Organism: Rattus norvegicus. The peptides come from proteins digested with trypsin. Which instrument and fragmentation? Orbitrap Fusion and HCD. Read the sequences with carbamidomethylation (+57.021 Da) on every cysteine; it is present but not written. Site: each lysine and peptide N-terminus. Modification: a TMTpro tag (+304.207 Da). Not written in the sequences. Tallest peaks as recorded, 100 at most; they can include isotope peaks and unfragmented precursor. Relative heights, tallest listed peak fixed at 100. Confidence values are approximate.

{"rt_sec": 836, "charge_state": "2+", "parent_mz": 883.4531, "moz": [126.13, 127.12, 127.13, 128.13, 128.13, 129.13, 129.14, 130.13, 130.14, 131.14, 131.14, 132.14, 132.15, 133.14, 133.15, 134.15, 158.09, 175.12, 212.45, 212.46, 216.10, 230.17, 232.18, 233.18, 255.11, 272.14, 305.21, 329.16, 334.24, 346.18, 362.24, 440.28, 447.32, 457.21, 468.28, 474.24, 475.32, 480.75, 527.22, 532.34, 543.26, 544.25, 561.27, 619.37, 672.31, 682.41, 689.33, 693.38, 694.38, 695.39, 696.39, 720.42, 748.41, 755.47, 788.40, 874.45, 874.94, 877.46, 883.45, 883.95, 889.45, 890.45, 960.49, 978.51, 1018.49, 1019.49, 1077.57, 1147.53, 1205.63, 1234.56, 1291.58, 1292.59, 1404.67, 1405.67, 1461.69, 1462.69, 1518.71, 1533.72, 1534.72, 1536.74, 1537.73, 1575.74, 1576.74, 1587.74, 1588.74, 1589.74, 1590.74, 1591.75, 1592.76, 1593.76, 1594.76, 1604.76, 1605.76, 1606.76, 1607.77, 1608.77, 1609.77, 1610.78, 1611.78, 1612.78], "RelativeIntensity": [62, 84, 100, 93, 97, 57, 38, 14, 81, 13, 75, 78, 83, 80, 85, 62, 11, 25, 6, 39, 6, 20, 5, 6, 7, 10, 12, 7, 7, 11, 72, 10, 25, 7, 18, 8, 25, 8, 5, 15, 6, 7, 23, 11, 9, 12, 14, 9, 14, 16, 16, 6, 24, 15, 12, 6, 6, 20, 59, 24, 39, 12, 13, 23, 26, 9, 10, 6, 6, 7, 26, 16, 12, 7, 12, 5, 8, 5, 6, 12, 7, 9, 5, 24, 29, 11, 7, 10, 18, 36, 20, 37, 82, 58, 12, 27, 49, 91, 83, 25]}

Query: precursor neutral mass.
Computed: 1764.892 Da. Method: (m/z − 1.00728) × 2.

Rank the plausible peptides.
GIGSEETVQSQGNR
Confidence: almost certain
Other possibilities: none in contention

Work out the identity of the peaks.
mz,ion
127.13,tag reporter
128.13,tag reporter
128.13,tag reporter
133.15,tag reporter
127.12,tag reporter
132.15,tag reporter
130.14,tag reporter
133.14,tag reporter
132.14,tag reporter
131.14,tag reporter
362.24,b1
126.13,tag reporter
134.15,tag reporter
883.45,precursor^2
129.13,tag reporter
889.45,y8
129.14,tag reporter
1291.58,y12
1018.49,y9
475.32,b2
447.32,a2
175.12,y1
748.41,b5
883.95,precursor^2 M+1
978.51,b7
561.27,y5
877.46,b6
1292.59,y12 M+1
532.34,b3
689.33,y6
130.13,tag reporter
131.14,tag reporter
960.49,b7-H2O
788.40,y7
305.21,cleaved tag
890.45,y8 M+1
1404.67,y13
619.37,b4
158.09,y1-NH3
346.18,y3
272.14,y2-NH3
1077.57,b8
1019.49,y9 M+1
672.31,y6-NH3
474.24,y4
544.25,y5-NH3
1234.56,y11
1405.67,y13 M+1
334.24,a1
329.16,y3-NH3
457.21,y4-NH3
1147.53,y10
720.42,a5
874.94,precursor-H2O^2 M+1
1205.63,b9
874.45,precursor-H2O^2
216.10,int(QS)
543.26,y5-H2O

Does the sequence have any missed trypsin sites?
None.

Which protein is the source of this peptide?
HECT-type E3 ubiquitin transferase (Hecw1, A6K9C4), residues 190 to 203.

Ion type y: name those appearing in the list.
y1, y3, y4, y5, y6, y7, y8, y9, y10, y11, y12 and y13.